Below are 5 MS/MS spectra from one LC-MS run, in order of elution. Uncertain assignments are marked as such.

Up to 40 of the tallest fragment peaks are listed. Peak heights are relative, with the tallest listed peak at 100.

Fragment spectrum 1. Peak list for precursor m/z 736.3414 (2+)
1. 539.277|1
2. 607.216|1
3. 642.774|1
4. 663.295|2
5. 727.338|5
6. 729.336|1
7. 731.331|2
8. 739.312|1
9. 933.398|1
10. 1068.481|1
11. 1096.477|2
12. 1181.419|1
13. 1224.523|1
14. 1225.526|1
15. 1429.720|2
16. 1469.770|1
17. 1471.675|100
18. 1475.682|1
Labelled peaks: no ion series assigned
Call: unassigned
Neutral mass: 1470.668 Da

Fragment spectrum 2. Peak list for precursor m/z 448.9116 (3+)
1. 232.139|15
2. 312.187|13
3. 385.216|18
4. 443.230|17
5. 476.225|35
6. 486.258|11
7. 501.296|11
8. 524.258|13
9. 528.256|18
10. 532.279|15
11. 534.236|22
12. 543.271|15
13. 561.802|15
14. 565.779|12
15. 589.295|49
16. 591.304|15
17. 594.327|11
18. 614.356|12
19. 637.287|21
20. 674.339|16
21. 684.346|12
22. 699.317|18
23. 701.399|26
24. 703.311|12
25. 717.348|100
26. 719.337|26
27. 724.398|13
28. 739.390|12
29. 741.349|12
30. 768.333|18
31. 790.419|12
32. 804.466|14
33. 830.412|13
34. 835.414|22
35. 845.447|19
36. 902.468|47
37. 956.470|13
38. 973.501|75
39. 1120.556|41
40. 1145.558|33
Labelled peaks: no ion series assigned
Call: not identified
Neutral mass: 1343.713 Da
A peptide near this m/z would explain some peaks: LIFAGKQLEDGR [z=3] - y2 232.139, y5 589.295, y6 717.348, y7 845.447, y8 902.468, y9 973.501

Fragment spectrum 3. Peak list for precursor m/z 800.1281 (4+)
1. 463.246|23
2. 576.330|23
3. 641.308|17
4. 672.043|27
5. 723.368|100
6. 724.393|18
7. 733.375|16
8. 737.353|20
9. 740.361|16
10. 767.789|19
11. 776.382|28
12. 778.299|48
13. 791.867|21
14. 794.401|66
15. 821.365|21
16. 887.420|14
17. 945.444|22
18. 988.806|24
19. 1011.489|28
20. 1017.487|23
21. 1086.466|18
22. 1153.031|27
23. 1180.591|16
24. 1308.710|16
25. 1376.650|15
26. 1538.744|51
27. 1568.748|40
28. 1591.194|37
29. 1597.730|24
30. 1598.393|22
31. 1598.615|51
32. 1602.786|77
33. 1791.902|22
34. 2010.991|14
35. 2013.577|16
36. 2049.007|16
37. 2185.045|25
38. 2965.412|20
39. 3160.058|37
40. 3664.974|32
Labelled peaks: no ion series assigned
Call: unidentified
Neutral mass: 3196.483 Da

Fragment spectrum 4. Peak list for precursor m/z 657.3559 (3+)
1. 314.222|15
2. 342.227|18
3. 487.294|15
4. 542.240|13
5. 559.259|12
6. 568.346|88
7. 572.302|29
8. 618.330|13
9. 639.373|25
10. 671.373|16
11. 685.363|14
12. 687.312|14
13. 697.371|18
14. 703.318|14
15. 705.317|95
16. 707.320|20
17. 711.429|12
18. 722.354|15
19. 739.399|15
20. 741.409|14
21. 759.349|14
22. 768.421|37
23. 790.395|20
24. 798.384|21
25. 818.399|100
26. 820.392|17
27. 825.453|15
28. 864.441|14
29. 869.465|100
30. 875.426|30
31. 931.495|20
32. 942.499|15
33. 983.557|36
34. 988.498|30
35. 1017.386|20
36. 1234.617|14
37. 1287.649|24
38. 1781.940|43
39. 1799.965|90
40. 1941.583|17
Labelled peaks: no ion series assigned
Call: no confident match
Neutral mass: 1969.046 Da

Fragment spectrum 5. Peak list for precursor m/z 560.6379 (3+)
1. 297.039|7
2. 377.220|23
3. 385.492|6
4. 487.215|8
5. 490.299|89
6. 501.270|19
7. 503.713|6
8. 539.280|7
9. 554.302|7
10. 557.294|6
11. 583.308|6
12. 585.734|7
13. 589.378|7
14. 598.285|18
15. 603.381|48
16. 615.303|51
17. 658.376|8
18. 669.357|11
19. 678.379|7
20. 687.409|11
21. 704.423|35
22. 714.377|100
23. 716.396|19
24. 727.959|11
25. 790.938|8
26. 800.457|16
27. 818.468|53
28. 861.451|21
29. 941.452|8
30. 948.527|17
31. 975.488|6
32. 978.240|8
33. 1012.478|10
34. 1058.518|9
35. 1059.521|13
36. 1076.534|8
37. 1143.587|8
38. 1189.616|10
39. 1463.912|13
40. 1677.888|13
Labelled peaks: no ion series assigned
Call: no peptide assigned
Neutral mass: 1678.892 Da
A peptide near this m/z would explain some peaks: KGTDVNVFNTILTTR [z=3] - y4 490.299, b5 501.270, y5 603.381, b7 714.377, y7 818.468, b8 861.451, b9 975.488, b10 1076.534, b11 1189.616

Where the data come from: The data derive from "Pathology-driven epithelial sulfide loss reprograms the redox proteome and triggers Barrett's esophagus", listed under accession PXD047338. The analysed material came from Homo sapiens. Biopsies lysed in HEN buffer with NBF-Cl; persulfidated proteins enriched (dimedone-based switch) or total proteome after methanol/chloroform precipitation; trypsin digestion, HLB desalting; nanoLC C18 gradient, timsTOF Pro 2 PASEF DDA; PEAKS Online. The sample: material: esophageal biopsy. Proteolytic enzyme: trypsin. Instrument = timsTOF Pro 2.